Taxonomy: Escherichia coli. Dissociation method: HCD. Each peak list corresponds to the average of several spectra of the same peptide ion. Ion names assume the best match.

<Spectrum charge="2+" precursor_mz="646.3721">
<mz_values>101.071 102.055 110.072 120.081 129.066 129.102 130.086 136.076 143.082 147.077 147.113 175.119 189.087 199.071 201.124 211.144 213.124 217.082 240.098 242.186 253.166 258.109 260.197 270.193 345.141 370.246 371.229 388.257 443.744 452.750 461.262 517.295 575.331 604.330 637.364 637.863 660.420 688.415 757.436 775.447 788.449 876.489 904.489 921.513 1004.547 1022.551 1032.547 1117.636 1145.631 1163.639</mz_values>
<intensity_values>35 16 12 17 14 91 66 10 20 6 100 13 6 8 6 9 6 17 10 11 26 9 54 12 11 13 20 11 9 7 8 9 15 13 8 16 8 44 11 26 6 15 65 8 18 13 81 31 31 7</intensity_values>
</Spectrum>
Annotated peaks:
  147.113 y1 +K
  260.197 y2 +L
  388.257 y3 +Q
  517.295 y4 +E
  604.330 y5 +S
  788.449 y7 +AL
  1022.551 y9 +AY
  270.193 b2 +LR
  575.331 b5 +AYA
  688.415 b6 +L
  775.447 b7 +S
  904.489 b8 +E
  452.750 b8^2+
  1032.547 b9 +Q
  1145.631 b10 +L
  129.102 y1-18
  130.086 y1-17
  242.186 y2-18
  370.246 y3-18
  371.229 y3-17
  1004.547 y9-18
  253.166 b2-17
  757.436 b7-18
  443.744 b8-18^2+
  660.420 a6
  876.489 a8
  1117.636 a10
  637.364 p-18^2+
  637.863 p-17^2+
  189.087 int. SE-28
  199.071 int. SE-18
  201.124 int. LS
  217.082 int. SE
  240.098 int. EQ-18
  258.109 int. EQ
  345.141 int. SEQ
  101.071 imm. Q
  102.055 imm. E
  136.076 imm. Y
Proposed peptides:
1. LRAYALSEQLK - very strong
Modified residues: none
Formula: C58H98N16O17
Share of listed intensity explained: 89%
Protein: Ketol-acid reductoisomerase (NADP(+)) (ilvC, P05793)
Position in protein: 283-293
Stretches of unproven order: L1-R2, A3-Y4